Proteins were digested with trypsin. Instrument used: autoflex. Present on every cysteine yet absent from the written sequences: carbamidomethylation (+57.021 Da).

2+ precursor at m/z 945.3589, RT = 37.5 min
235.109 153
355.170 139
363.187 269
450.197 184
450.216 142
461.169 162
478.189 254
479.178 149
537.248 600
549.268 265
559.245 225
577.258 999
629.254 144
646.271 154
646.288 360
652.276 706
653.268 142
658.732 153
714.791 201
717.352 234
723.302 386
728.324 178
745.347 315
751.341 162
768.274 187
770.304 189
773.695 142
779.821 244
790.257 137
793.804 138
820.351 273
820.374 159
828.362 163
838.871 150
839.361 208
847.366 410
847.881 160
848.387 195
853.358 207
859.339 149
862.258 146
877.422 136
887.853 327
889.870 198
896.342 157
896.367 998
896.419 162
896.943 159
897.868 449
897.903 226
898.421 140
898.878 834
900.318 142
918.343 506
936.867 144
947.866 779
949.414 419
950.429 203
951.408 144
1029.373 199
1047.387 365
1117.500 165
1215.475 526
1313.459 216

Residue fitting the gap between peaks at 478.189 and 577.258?
gap=99.069; residue=valine (V); residue mass=99.068

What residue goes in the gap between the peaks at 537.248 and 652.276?
The residue mass of aspartate (D) is 115.027, which matches the gap of 115.028.

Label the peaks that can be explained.
235.109	b2
363.187	y3
450.197	a4
450.216	y4
461.169	b4-NH3
478.189	b4
537.248	y5
549.268	a5
559.245	b5-H2O
577.258	b5
646.288	b6-H3PO4
652.276	y6
714.791	y13-H3PO4 2+
745.347	b7-H3PO4
751.341	y7
820.374	y8-H3PO4
896.367	p-H3PO4 2+
900.318	y8-H2O
918.343	y8
949.414	y9-H3PO4
1029.373	y9-H2O
1047.387	y9
1215.475	y11-H3PO4
1313.459	y11

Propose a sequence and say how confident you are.
SFENVS(+79.97)VES(+79.97)VDSSSEK, very high

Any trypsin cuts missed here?
No missed sites.

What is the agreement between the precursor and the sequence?
Expected m/z 945.3581; deviation +0.8 ppm.